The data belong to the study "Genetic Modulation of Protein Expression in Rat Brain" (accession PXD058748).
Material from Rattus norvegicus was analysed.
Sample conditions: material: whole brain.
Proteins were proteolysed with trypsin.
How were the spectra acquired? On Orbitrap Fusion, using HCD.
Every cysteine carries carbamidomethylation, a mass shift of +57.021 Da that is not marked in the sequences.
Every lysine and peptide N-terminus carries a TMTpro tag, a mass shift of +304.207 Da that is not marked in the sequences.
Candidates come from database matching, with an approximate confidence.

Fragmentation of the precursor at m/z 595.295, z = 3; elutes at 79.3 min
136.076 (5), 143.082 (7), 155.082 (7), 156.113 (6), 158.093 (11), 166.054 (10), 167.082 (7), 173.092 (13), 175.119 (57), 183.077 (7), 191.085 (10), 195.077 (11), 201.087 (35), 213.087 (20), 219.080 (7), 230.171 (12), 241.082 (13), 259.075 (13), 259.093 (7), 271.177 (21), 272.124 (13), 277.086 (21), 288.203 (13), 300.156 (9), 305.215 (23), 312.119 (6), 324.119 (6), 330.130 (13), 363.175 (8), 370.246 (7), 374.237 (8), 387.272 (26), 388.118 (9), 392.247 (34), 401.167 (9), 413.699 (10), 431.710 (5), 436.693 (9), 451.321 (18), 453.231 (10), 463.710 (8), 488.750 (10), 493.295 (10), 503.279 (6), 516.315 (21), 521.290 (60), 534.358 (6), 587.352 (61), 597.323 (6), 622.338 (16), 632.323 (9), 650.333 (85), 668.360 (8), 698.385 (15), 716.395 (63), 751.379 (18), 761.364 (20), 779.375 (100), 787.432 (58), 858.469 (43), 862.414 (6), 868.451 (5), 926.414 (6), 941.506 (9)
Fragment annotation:
- y1 +R, 175.119
- y2 +L, 288.203
- y3 +V, 387.272
- y4 +E, 516.315
- y5 +A, 587.352
- y6 +E, 716.395
- y7 +A, 787.432
- y8 +A, 858.469
- b1 +S, 392.247
- b2 +E, 521.290
- b3 +E, 650.333
- b4 +E, 779.375
- b5 +M[+15.9949], 926.414
- y1-NH3, 158.093
- y2-NH3, 271.177
- y3-NH3, 370.246
- y6-H2O, 698.385
- y9-CH4SO, 941.506
- b2-H2O, 503.279
- b3-H2O, 632.323
- b4-H2O, 761.364
- b5-CH4SO, 862.414
- a2, 493.295
- a3, 622.338
- a4, 751.379
- internal-AA, 143.082
- internal-AE-CO, 173.092
- internal-AE-H2O, 183.077
- internal-M[+15.9949]A-CO, 191.085
- internal-AE, 201.087
- internal-M[+15.9949]A, 219.080
- internal-EE-H2O, 241.082
- internal-EM[+15.9949]-H2O, 259.075
- internal-EE, 259.093
- internal-AAE, 272.124
- internal-EM[+15.9949], 277.086
- internal-AEV, 300.156
- internal-EAE-H2O, 312.119
- internal-EAE, 330.130
- internal-AEAE, 401.167
- tag ion, 305.215
Matches:
1. SEEEM[+15.9949]AAEAEVLR: 0.99
Mods: oxidation on M5 | Theoretical neutral mass: 1782.8630 Da | Intensity explained: 83% | Cleavages seen: 12 of 12 | Source protein: Bis(5'-adenosyl)-triphosphatase (Fhit, Q9JIX3) | Organism: Rattus norvegicus | Stretches of unproven order: none